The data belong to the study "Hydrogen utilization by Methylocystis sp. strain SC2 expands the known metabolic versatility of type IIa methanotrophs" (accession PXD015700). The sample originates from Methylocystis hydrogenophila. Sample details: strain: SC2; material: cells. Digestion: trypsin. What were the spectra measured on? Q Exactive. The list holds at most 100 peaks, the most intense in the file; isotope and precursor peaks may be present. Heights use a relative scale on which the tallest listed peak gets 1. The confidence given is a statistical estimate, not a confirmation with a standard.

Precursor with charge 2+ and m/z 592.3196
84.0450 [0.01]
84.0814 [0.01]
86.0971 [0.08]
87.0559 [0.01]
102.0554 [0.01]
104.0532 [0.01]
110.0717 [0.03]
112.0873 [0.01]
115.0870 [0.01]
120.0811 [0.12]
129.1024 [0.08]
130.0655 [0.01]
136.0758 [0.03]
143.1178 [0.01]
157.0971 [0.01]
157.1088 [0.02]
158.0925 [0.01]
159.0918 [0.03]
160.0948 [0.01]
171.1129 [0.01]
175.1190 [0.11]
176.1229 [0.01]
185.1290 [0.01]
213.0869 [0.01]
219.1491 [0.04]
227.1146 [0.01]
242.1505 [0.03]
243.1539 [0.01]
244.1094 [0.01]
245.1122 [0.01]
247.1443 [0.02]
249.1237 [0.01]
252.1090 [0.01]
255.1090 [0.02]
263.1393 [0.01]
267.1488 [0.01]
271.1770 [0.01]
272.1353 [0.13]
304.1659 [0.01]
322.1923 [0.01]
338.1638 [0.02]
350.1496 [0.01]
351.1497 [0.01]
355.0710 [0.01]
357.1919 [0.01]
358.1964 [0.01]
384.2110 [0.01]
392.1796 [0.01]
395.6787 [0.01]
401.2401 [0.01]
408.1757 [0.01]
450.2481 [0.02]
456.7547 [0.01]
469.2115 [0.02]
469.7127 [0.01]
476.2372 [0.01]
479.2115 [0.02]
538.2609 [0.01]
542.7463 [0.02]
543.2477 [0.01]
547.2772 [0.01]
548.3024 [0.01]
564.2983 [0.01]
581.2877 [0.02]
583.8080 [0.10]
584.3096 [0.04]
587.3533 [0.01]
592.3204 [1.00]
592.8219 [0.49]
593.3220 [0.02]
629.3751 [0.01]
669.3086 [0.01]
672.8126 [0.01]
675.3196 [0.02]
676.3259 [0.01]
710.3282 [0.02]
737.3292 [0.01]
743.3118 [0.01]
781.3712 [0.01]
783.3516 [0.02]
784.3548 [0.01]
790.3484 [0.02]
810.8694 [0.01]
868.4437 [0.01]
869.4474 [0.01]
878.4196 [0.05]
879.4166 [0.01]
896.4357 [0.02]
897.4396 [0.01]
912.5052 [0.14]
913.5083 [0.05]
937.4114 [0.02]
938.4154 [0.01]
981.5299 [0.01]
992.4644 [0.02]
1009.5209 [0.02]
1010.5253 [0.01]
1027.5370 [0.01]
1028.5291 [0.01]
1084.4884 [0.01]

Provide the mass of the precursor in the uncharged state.
From (m/z − 1.00728) × 2 we get 1182.625 Da.

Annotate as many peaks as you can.
175.1190 [y1]; 629.3751 [y5]; 912.5052 [y7]; 456.7547 [y7(2+)]; 1027.5370 [y8]; 272.1353 [b2]; 669.3086 [b5]; 783.3516 [b6]; 392.1796 [b6(2+)]; 896.4357 [b7]; 1009.5209 [b8]; 157.1088 [y1-H2O]; 158.0925 [y1-NH3]; 271.1770 [y2-NH3]; 255.1090 [b2-NH3]; 878.4196 [b7-H2O]; 868.4437 [a7]; 981.5299 [a8]; 583.8080 [precursor-NH3(2+)]; 592.3204 [precursor(2+)]; 213.0869 [int(DP)]; 86.0971 [imm. L/I]; 87.0559 [imm. N]; 112.0873 [imm. R-NH3]; 159.0918 [imm. W]; 176.1229 [y1 iso1]; 584.3096 [precursor-NH3(2+) iso1]; 592.8219 [precursor(2+) iso1]; 593.3220 [precursor(2+) iso2]; 784.3548 [b6 iso1]; 869.4474 [a7 iso1]; 879.4166 [b7-H2O iso1]; 897.4396 [b7 iso1]; 913.5083 [y7 iso1]; 1010.5253 [b8 iso1]

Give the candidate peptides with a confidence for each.
RDPWNNILR
Probability: 0.99
Probable co-eluting peptide: GVFENTHNPAEMGAFR (3+, m/z 592.94): 157.0971 [b2]; 304.1659 [b3]; 450.2481 [y4]; 581.2877 [y5]; 710.3282 [y6]; 781.3712 [y7]; 992.4644 [y9]